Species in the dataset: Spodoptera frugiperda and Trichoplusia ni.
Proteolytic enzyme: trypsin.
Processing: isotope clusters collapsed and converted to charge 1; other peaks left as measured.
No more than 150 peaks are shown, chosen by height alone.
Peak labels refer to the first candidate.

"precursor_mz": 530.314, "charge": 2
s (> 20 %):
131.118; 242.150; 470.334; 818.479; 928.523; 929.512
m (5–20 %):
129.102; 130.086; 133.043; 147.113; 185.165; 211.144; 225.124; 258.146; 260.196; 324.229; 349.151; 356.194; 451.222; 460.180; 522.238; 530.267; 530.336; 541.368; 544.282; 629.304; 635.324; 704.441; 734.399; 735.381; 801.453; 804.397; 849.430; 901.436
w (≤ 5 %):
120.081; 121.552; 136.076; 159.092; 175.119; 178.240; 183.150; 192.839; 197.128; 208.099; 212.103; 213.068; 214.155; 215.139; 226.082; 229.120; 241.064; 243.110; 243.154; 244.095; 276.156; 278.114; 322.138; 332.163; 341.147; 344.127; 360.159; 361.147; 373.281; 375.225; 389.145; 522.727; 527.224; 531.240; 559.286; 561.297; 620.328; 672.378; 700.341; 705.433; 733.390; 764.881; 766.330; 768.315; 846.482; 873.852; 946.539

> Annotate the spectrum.
147.113,y1 +K
260.196,y2 +I
373.281,y3 +L
470.334,y4 +P
541.368,y5 +A
704.441,y6 +Y
818.479,y7 +N
946.539,y8 +Q
242.150,b2 +LQ
356.194,b3 +N
129.102,y1-H2O
130.086,y1-NH3
801.453,y7-NH3
929.512,y8-NH3
225.124,b2-NH3
214.155,a2
183.150,int PL-CO
211.144,int PL
243.110,int QN
278.114,int NY
324.229,int PLI
332.163,int YAP
349.151,int NYA
136.076,immonium Y
243.154,b2 isotope

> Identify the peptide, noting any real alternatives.
LQNYAPLIK [99%]

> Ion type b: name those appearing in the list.
b2 and b3.

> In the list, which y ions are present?
y1, y2, y3, y4, y5, y6, y7 and y8.